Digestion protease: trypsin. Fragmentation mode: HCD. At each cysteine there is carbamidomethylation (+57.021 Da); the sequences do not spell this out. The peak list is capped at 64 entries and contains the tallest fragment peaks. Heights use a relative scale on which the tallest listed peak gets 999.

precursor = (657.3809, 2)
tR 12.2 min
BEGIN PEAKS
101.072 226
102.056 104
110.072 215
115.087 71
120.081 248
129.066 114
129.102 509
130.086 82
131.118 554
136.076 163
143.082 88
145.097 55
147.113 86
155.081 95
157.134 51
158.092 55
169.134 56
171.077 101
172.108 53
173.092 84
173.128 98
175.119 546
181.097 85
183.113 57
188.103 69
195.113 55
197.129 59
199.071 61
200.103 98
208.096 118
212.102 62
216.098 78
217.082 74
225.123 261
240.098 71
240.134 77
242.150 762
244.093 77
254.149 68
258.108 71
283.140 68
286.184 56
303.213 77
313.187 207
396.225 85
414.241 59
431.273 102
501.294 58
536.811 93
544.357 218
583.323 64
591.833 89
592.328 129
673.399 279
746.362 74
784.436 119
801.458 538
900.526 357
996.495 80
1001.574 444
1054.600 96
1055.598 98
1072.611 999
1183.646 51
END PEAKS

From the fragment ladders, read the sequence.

Charge 2+ and m/z 657.3809 put the neutral mass of the precursor at 1312.747 Da.

y ladder, starting at 19.018 for water plus a proton, read from the C-terminus:
y1 175.119: +156.101 = R
y2 303.213: +128.094 = K
y3 431.273: +128.060 = Q
y4 544.357: +113.084 = L/I
y5 673.399: +129.042 = E
y6 801.458: +128.059 = Q
y7 900.526: +99.068 = V
y8 1001.574: +101.048 = T
y9 1072.611: +71.037 = A
Difference between MH+ and the last y ion: 241.14 = a gap, perhaps L/I + Q

In the b series, reading runs from the N-terminus and begins at a proton (1.007):
b2 242.150: +241.143 = a gap, perhaps L/I + Q
b3 313.187: +71.037 = A

Together the steps give <241.143>ATVQELQKR, with each open stretch written as its mass. Leu and Ile weigh the same, so both are written L.

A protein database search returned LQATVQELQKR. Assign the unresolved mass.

LQ weighs 241.143, for the gap of 241.143.
Peptide mass: 1312.746 Da (calculated).

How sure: 0.99
Annotation: Q immonium (101.072) | E immonium (102.056) | internal AT-CO (145.097) | internal AT-H2O (155.081) | y1-NH3+ (158.092) | internal QA-CO (172.108) | internal AT (173.092) | y1+ (175.119) | internal QA (200.103) | b2-NH3+ (225.123) | internal QE-H2O (240.098) | b2+ (242.150) | internal QE (258.108) | y2-NH3+ (286.184) | y2+ (303.213) | b3+ (313.187) | b4-H2O+ (396.225) | y3+ (431.273) | y8++ (501.294) | y9++ (536.811) | y4+ (544.357) | y10-H2O++ (591.833) | y10-NH3++ (592.328) | y5+ (673.399) | y6-NH3+ (784.436) | y6+ (801.458) | y7+ (900.526) | y8+ (1001.574) | y9-H2O+ (1054.600) | y9-H2O+ M+1 (1055.598) | y9+ (1072.611) | y10-NH3+ (1183.646)